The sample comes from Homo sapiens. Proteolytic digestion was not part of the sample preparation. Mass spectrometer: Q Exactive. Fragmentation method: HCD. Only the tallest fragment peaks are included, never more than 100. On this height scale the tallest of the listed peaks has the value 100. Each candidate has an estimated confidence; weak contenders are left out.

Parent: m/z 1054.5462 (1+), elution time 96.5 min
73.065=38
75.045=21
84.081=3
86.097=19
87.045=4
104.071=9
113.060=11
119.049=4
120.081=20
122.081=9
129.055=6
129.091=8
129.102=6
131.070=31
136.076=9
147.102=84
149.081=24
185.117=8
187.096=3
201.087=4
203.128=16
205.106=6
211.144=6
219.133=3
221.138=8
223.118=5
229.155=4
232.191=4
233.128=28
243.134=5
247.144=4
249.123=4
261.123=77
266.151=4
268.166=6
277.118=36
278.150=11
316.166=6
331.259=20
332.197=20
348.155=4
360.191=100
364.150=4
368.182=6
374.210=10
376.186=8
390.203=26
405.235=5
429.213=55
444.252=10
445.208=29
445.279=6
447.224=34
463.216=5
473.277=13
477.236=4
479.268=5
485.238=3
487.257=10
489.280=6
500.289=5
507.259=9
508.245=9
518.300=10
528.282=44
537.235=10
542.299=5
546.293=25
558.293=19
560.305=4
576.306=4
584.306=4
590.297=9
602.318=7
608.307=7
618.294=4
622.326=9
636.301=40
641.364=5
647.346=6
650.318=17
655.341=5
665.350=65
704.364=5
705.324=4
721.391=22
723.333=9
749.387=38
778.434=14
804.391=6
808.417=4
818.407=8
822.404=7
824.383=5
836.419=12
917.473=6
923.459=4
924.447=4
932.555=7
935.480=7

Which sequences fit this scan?
FELPYVSVT (prob. 0.99)

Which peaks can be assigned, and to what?
86.097 [imm. L/I], 120.081 [imm. F], 136.076 [imm. Y], 219.133 [y2+], 249.123 [a2+], 277.118 [b2+], 360.191 [int PYV], 374.210 [int LPY], 390.203 [b3+], 405.235 [y4+], 447.224 [int PYVS], 473.277 [int LPYV], 487.257 [b4+], 546.293 [int PYVSV], 622.326 [a5+], 647.346 [y6-H2O+], 650.318 [b5+], 665.350 [y6+], 721.391 [a6+], 749.387 [b6+], 778.434 [y7+], 818.407 [b7-H2O+], 836.419 [b7+], 917.473 [b8-H2O+], 935.480 [b8+]

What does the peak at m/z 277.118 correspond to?
The peak at m/z 277.118 is b2+: the first 2 residues (FE), charge 1+.